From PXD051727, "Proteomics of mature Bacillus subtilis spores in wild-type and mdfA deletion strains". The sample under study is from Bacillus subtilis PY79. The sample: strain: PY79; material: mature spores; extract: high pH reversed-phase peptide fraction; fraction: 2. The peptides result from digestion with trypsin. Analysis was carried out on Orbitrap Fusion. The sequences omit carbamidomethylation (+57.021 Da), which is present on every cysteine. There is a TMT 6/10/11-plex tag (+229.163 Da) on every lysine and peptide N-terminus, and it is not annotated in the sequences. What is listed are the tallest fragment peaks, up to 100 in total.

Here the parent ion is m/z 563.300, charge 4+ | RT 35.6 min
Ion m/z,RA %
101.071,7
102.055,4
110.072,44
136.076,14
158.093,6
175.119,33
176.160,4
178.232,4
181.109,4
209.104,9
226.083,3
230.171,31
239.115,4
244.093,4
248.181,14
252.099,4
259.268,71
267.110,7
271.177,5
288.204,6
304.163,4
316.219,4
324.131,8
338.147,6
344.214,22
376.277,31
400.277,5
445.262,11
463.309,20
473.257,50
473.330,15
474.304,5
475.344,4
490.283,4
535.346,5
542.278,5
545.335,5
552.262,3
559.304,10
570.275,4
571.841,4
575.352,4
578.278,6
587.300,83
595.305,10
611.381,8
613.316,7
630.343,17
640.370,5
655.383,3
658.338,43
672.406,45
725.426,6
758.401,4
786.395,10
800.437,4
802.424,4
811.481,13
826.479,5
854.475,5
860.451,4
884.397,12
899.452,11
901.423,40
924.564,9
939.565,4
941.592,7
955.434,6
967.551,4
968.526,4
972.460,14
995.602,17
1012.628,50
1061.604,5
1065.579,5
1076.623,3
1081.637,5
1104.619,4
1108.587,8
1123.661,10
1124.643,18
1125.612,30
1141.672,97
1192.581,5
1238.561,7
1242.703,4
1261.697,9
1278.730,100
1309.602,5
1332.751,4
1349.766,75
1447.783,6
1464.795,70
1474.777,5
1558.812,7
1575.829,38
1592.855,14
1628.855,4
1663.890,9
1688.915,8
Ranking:
#1 NENAQDAHEAIRPTSVLR | firm, 99%
Mods: only the fixed ones
Monoisotopic mass: 2249.1715 Da
Intensity explained: 74%
Bonds covered: 15 of 17
Fragment annotation:
175.119	y1
288.204	y2
474.304	y4
575.352	y5
672.406	y6
941.592	y8
1012.628	y9
1141.672	y10
1278.730	y11
1349.766	y12
1464.795	y13
1592.855	y14
1663.890	y15
344.214	b1
473.257	b2
587.300	b3
658.338	b4
786.395	b5
901.423	b6
972.460	b7
1238.561	b9
1309.602	b10
158.093	y1-17
271.177	y2-17
655.383	y6-17
811.481	y7-17
924.564	y8-17
995.602	y9-17
1123.661	y10-18
1124.643	y10-17
1261.697	y11-17
1332.751	y12-17
1575.829	y14-17
570.275	b3-17
884.397	b6-17
955.434	b7-17
316.219	a1
445.262	a2
559.304	a3
630.343	a4
758.401	a5
181.109	AH-28 internal
209.104	AH internal
226.083	EN-18 internal
239.115	HE-28 internal
244.093	EN internal
267.110	HE internal
324.131	DAH internal
338.147	AHE internal
101.071	Q immonium
102.055	E immonium
110.072	H immonium
230.171	whole tag